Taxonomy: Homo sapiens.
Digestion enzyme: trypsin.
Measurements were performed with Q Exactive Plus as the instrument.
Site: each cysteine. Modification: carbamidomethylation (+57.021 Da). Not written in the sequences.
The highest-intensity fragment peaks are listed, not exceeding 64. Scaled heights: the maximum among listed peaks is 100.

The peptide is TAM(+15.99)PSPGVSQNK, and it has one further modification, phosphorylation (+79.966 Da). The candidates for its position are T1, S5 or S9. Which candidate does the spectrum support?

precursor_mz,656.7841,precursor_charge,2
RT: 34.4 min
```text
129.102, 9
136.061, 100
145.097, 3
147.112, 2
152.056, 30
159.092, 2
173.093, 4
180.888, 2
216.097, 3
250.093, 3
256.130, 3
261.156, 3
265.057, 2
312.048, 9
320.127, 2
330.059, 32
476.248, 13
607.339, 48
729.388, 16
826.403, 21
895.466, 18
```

S5 fits b2 at 173.093 and b3 at 320.127; the alternative, T1, fails to. When tested against y4 at 476.248 and y7 at 729.388, the placement at S5 holds and the placement at S9 does not. The modification lies on S5, hence TAM(+15.99)PS(+79.97)PGVSQNK.

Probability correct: 0.99
Fragment assignments: y1-H2O = 129.102 | a2 = 145.097 | y1 = 147.112 | b2 = 173.093 | b3-CH4SO = 256.130 | y2 = 261.156 | b3 = 320.127 | y4 = 476.248 | y7 = 729.388 | y9-H3PO4 = 895.466